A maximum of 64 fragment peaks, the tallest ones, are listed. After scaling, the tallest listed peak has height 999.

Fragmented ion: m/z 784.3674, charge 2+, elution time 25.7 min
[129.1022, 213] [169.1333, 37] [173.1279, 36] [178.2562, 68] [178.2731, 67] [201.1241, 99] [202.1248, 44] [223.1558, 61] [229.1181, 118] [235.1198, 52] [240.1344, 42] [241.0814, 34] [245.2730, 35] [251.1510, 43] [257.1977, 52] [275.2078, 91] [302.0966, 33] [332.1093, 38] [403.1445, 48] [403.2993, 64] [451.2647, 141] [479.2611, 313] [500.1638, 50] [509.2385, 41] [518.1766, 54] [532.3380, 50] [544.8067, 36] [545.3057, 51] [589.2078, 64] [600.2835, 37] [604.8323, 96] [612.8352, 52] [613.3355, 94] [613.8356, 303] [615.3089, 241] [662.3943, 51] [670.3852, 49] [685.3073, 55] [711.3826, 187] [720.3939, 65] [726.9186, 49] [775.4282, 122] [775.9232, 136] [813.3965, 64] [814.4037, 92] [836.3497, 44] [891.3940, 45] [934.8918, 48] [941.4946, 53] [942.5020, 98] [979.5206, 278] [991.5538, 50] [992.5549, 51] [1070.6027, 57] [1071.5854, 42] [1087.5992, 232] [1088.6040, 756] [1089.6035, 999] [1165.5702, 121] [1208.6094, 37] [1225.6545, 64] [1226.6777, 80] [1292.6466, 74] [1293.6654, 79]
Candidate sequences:
- ADTDDAPVPAPAGDQK - strong
Modified residues: none
Elemental formula: C65H102N18O27
Precursor mass error: +2.6 ppm
Share of listed intensity explained: 15%
Cleavages seen: 4 of 15
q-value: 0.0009
From protein: Nucleobindin-1 (Nucb1, Q02819)
Residues: 420-435
Organism: Mus musculus
Observed mass: 1566.720 Da
Residues whose order the peaks leave open: A1-D4, P7-A10, P11-K16
Explained peaks:
y10: 979.5206
y6: 615.3089
y1-H2O: 129.1022
y12: 1165.5702
b6: 589.2078
b5: 518.1766
b5-H2O: 500.1638
b4: 403.1445

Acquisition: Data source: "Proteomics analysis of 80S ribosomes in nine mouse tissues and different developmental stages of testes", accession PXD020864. The sample analysed here came from Mus musculus. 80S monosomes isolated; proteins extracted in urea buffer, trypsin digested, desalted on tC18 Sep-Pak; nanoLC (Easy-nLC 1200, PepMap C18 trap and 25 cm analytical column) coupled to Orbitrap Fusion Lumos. Sample conditions: material: kidney; time: adult; extract: 80S ribosome (monosome) proteins. Proteins were proteolysed with trypsin. Tandem mass spectra were obtained on Orbitrap Fusion Lumos by means of HCD fragmentation.